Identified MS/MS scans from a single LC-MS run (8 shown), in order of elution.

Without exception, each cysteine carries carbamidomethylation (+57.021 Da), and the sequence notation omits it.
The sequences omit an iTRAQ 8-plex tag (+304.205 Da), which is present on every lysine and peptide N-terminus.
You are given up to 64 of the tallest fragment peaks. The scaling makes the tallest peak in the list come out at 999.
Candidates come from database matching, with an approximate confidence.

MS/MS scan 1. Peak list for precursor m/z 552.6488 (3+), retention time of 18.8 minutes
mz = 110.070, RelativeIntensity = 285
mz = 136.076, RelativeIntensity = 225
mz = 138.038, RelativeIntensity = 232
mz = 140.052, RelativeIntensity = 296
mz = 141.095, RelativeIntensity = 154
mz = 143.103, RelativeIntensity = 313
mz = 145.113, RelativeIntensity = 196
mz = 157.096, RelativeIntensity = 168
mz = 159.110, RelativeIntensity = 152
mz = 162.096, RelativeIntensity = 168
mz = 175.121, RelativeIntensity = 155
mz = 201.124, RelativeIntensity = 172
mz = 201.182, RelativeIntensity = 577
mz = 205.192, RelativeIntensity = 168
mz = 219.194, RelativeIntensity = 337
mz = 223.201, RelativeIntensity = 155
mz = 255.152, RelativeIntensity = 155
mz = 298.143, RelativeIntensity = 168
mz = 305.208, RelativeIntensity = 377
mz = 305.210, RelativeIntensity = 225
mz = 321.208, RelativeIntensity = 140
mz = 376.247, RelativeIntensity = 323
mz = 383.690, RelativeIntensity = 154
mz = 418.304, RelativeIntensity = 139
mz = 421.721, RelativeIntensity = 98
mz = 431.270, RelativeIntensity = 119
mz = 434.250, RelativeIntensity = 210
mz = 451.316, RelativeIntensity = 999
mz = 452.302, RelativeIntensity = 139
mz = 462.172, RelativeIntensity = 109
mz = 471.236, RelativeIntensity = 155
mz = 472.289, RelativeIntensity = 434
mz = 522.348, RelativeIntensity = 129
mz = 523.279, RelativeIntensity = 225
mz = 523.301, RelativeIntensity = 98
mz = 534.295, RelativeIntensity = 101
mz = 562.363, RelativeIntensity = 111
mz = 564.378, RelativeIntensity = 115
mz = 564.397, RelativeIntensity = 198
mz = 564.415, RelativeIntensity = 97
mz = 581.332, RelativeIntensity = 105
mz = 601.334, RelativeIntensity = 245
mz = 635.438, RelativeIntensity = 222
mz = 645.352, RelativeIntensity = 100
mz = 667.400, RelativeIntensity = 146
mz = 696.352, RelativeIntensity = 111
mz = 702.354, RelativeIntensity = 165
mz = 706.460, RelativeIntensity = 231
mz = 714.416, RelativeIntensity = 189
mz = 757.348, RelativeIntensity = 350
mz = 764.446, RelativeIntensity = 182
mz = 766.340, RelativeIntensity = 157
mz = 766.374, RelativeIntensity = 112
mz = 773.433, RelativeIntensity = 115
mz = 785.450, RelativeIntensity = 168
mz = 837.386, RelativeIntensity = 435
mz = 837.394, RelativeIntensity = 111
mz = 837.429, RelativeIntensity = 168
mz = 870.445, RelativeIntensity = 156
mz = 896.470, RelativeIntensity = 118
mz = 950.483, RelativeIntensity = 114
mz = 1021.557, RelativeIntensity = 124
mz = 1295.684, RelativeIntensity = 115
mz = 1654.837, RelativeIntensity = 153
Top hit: AM(ox)QDALAALK (99%)
Bond coverage: 8 of 9
Marked peaks: cleaved tag = 305.210, b1 = 376.247, y1 = 451.316, b2 = 523.279, y2 = 564.397, y3 = 635.438, y4 = 706.460, b4 = 766.374, b5 = 837.394, b6 = 950.483

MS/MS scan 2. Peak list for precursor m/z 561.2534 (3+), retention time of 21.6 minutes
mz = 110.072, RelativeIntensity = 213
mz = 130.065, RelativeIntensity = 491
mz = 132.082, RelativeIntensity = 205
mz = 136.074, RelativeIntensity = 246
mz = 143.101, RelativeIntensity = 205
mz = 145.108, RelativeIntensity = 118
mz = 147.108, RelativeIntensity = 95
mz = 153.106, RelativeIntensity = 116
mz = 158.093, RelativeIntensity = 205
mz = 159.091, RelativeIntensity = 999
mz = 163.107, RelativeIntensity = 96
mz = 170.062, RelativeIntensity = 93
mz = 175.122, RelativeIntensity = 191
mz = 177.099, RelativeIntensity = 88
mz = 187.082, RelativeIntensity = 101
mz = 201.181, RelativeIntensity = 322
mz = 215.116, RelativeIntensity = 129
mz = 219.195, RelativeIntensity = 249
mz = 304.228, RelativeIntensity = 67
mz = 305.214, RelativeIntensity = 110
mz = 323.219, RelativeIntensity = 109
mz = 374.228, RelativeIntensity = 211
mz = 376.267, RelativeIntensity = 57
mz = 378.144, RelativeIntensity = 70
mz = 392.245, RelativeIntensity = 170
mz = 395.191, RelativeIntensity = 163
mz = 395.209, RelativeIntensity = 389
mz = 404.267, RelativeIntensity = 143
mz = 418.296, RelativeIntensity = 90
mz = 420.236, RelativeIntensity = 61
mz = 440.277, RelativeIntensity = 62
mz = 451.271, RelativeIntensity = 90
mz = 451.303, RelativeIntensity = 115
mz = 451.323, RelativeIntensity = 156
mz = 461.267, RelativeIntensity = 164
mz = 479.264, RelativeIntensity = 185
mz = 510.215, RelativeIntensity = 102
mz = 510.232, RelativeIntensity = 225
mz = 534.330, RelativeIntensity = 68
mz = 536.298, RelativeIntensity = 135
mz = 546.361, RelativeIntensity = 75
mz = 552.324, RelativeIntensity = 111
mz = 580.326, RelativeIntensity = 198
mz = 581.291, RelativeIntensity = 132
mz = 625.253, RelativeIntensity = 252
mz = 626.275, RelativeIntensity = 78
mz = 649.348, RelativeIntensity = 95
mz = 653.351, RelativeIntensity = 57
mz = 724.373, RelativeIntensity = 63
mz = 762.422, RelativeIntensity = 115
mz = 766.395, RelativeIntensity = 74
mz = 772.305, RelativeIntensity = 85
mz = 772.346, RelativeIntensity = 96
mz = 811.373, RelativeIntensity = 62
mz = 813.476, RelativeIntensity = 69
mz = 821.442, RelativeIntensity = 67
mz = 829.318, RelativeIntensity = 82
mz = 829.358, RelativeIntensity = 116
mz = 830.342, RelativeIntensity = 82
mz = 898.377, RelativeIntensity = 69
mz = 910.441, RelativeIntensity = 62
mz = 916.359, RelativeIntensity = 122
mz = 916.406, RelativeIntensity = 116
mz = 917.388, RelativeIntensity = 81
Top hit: SSTWSGFDDYGR (99%)
Bond coverage: 10 of 11
Marked peaks: Imm-Y = 136.074, y1-NH3 = 158.093, Imm-W = 159.091, y1 = 175.122, y2-NH3 = 215.116, cleaved tag = 305.214, y6-NH3++ = 378.144, b1 = 392.245, y3 = 395.209, a2 = 451.271, b2-H2O = 461.267, b2 = 479.264, y4 = 510.232, a3 = 552.324, b3 = 580.326, y5 = 625.253, b4 = 766.395, y6 = 772.346, y7 = 829.358, y8-H2O = 898.377, b6 = 910.441, y8 = 916.359

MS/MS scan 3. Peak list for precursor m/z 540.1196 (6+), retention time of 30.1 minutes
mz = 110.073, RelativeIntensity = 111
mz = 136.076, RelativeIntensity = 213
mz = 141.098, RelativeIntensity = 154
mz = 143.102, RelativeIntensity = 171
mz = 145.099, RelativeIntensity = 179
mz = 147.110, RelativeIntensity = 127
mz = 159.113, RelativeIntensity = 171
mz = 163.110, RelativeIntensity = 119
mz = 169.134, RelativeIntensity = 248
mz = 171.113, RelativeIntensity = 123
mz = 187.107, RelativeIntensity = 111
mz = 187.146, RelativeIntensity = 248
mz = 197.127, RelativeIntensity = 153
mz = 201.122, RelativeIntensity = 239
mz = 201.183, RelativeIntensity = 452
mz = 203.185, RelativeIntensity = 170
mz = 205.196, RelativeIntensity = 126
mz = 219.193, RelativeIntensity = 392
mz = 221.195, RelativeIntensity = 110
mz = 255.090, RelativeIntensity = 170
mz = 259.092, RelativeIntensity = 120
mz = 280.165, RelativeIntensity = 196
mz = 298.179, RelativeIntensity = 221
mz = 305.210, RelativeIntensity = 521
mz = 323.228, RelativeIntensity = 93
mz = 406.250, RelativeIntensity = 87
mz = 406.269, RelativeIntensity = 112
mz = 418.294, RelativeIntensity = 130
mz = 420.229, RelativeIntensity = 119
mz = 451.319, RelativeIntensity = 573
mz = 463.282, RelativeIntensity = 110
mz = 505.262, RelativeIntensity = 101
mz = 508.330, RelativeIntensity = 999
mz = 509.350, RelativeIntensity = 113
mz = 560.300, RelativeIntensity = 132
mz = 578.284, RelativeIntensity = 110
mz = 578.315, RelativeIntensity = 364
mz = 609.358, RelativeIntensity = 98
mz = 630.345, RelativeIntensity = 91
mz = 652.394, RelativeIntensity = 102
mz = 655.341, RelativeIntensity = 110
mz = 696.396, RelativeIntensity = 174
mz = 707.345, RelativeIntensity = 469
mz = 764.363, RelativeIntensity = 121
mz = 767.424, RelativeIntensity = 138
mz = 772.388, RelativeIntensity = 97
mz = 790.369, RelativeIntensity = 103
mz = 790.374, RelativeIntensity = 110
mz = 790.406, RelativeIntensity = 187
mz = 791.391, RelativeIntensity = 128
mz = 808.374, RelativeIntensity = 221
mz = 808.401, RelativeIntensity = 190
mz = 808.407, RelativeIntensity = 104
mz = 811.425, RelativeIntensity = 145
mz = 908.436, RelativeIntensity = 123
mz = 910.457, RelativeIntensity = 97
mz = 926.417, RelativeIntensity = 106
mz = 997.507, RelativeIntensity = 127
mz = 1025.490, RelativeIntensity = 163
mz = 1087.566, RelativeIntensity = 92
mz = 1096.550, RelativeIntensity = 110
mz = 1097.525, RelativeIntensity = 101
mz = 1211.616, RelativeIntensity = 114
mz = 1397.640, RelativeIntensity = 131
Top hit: TGDETPVTISVDDGIRPNASVADLGK (90%)
Bond coverage: 7 of 25
Marked peaks: TPV-H2O internal = 280.165, TPV internal = 298.179, cleaved tag = 305.210, b1 = 406.269, y1 = 451.319, b2 = 463.282, y2 = 508.330, b3-H2O = 560.300, b3 = 578.315, b4 = 707.345, b5-H2O = 790.374, b5 = 808.401, b8-H2O = 1087.566

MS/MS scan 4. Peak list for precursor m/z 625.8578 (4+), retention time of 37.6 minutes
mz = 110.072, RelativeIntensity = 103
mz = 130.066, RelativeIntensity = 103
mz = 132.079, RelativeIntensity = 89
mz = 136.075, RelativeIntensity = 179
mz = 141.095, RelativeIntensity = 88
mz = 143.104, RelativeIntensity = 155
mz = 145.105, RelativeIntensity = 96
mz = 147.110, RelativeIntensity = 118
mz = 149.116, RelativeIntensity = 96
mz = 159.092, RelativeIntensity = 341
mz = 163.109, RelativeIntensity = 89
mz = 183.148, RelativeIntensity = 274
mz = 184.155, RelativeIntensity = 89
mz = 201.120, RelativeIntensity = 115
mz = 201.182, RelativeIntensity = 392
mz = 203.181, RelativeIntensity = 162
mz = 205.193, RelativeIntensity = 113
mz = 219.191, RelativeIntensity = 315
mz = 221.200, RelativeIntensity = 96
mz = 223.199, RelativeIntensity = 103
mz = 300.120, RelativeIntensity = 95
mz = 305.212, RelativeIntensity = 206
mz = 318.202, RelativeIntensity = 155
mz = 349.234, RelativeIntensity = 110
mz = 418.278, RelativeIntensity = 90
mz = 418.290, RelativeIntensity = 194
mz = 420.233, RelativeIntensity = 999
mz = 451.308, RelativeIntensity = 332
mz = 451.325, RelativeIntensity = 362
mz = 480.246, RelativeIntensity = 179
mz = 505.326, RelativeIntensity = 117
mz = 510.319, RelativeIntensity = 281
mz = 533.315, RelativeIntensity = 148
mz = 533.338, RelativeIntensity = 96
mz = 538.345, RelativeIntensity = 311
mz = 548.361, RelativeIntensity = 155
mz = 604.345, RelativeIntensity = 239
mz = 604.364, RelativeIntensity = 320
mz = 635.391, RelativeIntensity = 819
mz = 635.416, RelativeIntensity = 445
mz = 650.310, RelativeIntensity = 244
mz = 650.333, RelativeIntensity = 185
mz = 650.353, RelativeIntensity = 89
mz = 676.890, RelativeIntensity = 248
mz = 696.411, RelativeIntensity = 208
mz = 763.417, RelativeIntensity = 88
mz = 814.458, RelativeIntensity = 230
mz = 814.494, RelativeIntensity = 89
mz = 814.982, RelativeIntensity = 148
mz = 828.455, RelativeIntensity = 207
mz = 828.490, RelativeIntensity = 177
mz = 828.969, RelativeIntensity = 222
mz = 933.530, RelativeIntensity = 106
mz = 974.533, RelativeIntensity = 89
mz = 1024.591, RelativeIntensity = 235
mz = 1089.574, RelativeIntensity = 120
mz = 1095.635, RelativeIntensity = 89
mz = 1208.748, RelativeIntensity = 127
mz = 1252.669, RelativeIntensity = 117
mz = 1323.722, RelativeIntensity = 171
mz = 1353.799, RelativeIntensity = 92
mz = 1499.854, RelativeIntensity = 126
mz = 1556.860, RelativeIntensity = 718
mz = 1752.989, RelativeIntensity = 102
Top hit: DLAPALRPVDFGVPIPSK (99%)
Bond coverage: 11 of 17
Marked peaks: cleaved tag = 305.212, y3++ = 318.202, b1 = 420.233, y1 = 451.325, a2 = 505.326, b2 = 533.315, y2 = 538.345, b3 = 604.364, y3 = 635.391, b10++ = 676.890, b13++ = 828.490, b15++ = 933.530, b7-NH3 = 1024.591, b11 = 1499.854, b12 = 1556.860, b14 = 1752.989

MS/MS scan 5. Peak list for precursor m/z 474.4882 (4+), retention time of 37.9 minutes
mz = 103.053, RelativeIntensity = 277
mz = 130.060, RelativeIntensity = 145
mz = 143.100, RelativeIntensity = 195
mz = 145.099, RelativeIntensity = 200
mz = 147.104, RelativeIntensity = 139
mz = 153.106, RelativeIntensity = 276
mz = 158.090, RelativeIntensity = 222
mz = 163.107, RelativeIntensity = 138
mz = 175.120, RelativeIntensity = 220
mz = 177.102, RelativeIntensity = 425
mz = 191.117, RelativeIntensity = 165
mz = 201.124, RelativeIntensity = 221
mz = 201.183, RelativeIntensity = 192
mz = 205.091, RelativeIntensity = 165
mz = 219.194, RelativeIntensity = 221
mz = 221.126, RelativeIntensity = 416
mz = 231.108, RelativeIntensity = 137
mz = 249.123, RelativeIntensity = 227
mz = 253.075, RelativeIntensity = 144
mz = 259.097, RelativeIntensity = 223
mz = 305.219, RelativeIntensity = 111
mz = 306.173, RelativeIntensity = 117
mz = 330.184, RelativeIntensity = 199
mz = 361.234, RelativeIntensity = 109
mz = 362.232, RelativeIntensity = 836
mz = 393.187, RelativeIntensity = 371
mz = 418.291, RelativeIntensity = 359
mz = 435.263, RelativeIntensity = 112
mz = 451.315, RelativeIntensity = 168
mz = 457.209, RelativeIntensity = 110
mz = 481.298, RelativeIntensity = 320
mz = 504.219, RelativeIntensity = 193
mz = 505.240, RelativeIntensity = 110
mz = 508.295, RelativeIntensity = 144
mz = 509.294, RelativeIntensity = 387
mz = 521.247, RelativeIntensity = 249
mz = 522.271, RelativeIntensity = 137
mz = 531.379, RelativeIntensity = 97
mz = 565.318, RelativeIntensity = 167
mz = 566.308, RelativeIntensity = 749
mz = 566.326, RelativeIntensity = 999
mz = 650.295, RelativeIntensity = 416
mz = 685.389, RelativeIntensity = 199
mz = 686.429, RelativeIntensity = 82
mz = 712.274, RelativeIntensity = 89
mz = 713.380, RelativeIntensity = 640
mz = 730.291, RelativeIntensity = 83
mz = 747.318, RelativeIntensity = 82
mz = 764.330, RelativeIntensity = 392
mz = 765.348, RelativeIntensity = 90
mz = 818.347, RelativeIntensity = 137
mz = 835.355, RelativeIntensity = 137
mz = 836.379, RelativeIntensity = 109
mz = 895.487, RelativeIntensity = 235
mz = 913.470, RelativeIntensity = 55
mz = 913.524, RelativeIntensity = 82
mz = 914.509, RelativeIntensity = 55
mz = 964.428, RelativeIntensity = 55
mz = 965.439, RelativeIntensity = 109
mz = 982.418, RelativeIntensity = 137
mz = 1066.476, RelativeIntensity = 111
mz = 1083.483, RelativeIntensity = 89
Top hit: GFGFVTFANEQSMR (99%)
Bond coverage: 12 of 13
Marked peaks: y1-NH3 = 158.090, y1 = 175.120, VT internal = 201.124, TF-CO internal = 221.126, TF-H2O internal = 231.108, TF internal = 249.123, b1 = 362.232, y3 = 393.187, a2 = 481.298, y4-NH3 = 504.219, b2 = 509.294, y4 = 521.247, b3 = 566.326, y5 = 650.295, a4 = 685.389, b4 = 713.380, y6-NH3 = 747.318, y6 = 764.330, y7-NH3 = 818.347, y7 = 835.355, b6-H2O = 895.487, b6 = 913.524, y8-H2O = 964.428, y8-NH3 = 965.439, y8 = 982.418, y9-NH3 = 1066.476, y9 = 1083.483

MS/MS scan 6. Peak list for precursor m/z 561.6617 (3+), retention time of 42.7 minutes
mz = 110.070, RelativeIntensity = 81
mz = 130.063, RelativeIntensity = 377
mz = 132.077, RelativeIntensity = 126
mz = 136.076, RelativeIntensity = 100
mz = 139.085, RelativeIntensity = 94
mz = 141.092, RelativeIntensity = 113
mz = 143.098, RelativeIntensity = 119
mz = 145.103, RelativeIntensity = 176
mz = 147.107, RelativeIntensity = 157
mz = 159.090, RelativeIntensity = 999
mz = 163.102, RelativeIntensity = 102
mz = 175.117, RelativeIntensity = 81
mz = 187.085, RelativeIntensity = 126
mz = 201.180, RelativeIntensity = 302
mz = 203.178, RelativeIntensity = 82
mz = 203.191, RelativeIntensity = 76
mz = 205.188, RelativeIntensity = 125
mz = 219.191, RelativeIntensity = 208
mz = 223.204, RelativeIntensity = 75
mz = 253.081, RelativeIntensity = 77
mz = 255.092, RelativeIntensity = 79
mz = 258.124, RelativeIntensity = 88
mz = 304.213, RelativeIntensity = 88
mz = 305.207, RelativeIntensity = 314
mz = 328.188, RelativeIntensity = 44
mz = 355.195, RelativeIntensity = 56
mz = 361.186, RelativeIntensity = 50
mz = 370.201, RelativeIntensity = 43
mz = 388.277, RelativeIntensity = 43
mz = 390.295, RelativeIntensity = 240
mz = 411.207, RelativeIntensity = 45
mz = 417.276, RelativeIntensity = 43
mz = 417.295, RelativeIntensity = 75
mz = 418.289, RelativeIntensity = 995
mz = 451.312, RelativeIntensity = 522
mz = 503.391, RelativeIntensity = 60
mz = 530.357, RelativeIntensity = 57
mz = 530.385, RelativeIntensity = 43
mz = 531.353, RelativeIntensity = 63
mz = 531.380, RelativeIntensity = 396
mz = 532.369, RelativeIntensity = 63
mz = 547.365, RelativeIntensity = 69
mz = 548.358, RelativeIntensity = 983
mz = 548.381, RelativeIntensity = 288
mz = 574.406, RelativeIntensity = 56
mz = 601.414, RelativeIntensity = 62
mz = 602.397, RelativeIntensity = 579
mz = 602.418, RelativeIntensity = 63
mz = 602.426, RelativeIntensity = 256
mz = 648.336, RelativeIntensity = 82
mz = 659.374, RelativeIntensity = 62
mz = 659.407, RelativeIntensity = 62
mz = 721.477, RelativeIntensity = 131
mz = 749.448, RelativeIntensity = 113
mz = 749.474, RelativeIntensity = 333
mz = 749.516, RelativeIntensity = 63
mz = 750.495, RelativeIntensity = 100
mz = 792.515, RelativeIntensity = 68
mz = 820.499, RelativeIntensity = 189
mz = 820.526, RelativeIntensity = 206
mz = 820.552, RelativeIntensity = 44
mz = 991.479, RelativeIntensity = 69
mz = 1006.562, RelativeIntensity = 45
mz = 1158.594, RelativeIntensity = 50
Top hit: IIAFAWEPK (99%)
Bond coverage: 8 of 8
Marked peaks: Imm-W = 159.090, cleaved tag = 305.207, a1 = 390.295, b1 = 418.289, y1 = 451.312, a2 = 503.391, y2-H2O = 530.357, y2-NH3 = 531.353, b2 = 531.380, y2 = 548.381, a3 = 574.406, b3 = 602.418, y3-H2O = 659.407, a4 = 721.477, b4 = 749.474, a5 = 792.515, b5 = 820.526, b6 = 1006.562

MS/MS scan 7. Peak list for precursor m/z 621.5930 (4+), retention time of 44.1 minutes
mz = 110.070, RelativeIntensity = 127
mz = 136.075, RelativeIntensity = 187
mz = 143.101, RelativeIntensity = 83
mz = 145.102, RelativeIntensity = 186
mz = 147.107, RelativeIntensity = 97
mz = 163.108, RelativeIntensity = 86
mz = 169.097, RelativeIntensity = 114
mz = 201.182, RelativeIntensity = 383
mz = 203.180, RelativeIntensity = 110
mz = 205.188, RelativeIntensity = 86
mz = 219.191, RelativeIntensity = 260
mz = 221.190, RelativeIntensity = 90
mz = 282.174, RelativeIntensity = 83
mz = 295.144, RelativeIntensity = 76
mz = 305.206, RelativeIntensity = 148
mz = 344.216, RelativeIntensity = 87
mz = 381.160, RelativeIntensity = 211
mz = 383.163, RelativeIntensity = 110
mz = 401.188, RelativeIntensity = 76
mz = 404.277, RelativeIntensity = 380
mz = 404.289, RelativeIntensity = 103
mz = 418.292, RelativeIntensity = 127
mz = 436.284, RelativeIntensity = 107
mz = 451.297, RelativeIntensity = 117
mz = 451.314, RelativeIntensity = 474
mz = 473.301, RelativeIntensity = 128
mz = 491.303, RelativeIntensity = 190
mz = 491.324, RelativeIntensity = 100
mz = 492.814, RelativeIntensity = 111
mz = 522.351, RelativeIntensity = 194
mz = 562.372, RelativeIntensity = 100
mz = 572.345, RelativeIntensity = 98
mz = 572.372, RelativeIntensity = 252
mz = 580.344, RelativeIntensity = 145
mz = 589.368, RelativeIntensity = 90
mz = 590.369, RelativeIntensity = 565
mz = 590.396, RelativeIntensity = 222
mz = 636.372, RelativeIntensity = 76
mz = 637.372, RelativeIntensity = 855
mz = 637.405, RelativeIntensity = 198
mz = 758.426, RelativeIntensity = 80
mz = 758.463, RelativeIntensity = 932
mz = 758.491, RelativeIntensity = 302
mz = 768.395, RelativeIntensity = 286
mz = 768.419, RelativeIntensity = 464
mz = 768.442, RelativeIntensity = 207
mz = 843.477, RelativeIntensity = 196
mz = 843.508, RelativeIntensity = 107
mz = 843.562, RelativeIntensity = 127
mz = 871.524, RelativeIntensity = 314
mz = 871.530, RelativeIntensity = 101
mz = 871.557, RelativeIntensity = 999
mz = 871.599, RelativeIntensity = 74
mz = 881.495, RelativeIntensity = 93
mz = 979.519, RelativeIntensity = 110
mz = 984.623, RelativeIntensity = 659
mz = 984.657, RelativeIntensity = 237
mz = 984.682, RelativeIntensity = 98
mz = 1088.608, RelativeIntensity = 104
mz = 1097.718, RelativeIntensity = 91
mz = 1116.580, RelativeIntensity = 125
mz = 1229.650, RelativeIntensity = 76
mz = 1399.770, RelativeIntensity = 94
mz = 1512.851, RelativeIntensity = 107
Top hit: IFLEDGHLIGLAQSYAK (90%)
Bond coverage: 8 of 16
Marked peaks: Imm-H = 110.070, Imm-Y = 136.075, cleaved tag = 305.206, b1 = 418.292, y1 = 451.314, y2 = 522.351, b6 = 979.519, b7 = 1116.580, b8 = 1229.650, b10 = 1399.770, b11 = 1512.851
Apparently also in the isolation window: VSVPALLIMGEK (3+), giving b2 = 491.303, y2 = 580.344, b3 = 590.369, y3 = 637.372, b5 = 758.463, y4 = 768.419, y5 = 881.495, b7 = 984.623, b8 = 1097.718

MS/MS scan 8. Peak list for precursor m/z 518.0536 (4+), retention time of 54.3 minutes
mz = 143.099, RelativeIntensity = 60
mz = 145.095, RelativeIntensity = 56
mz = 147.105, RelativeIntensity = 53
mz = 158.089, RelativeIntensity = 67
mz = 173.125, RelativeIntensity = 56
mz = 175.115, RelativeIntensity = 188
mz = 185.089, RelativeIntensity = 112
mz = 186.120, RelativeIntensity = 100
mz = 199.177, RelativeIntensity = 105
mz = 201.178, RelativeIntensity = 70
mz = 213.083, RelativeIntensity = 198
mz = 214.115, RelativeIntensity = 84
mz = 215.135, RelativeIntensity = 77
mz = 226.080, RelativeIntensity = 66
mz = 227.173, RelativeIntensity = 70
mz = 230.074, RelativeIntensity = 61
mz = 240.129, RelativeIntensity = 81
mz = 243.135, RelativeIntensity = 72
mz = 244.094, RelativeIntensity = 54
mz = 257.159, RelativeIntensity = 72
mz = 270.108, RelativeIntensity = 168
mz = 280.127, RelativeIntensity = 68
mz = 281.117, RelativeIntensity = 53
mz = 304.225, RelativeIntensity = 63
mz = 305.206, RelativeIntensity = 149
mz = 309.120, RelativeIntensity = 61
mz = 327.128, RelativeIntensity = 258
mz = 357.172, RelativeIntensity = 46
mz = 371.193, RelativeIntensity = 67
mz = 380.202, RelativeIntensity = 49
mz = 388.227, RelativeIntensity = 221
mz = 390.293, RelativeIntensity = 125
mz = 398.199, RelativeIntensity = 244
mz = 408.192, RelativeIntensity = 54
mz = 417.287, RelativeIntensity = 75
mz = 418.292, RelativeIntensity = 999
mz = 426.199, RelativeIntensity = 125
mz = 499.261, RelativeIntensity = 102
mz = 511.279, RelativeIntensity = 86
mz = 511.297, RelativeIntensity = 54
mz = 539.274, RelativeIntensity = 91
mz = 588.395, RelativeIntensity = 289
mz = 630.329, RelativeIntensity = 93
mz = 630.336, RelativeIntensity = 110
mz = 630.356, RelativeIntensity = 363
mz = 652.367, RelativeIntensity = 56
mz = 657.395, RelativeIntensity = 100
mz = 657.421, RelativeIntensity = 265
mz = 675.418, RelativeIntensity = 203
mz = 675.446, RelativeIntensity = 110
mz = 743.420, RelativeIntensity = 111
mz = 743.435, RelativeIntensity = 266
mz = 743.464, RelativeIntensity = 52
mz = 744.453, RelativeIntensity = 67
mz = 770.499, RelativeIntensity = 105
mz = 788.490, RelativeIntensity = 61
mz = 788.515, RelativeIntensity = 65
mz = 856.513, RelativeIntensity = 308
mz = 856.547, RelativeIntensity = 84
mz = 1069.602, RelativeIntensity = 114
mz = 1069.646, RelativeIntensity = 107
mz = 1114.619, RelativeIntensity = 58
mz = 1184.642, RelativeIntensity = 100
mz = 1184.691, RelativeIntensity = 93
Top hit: LVASLPDGGVLLLENVR (99%)
Bond coverage: 12 of 16
Marked peaks: y1-NH3 = 158.089, y1 = 175.115, PD-CO internal = 185.089, NV-CO internal = 186.120, LL-CO internal = 199.177, PD internal = 213.083, NV internal = 214.115, LE-CO internal = 215.135, EN-H2O internal = 226.080, LL internal = 227.173, DGG internal = 230.074, LE internal = 243.135, EN internal = 244.094, y2-NH3 = 257.159, PDG internal = 270.108, cleaved tag = 305.206, PDGG internal = 327.128, LEN internal = 357.172, y3-NH3 = 371.193, y3 = 388.227, a1 = 390.293, b1 = 418.292, PDGGV internal = 426.199, y4-H2O = 499.261, PDGGVL internal = 539.274, b3 = 588.395, y5 = 630.356, b4-H2O = 657.421, b4 = 675.446, y6 = 743.435, b5-H2O = 770.499, b5 = 788.515, y7 = 856.513, y10 = 1069.646, b9 = 1114.619, y11 = 1184.642

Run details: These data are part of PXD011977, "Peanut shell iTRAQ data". Origin (species): Arachis hypogaea. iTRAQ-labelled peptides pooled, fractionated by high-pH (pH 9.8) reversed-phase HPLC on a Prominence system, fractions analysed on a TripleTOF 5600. Sample conditions: run type: fraction series; material: shell; extract: high-pH reversed-phase peptide fraction; itraq channels: mixed treatment conditions. The digestion used trypsin. Instrument of acquisition: TripleTOF 5600.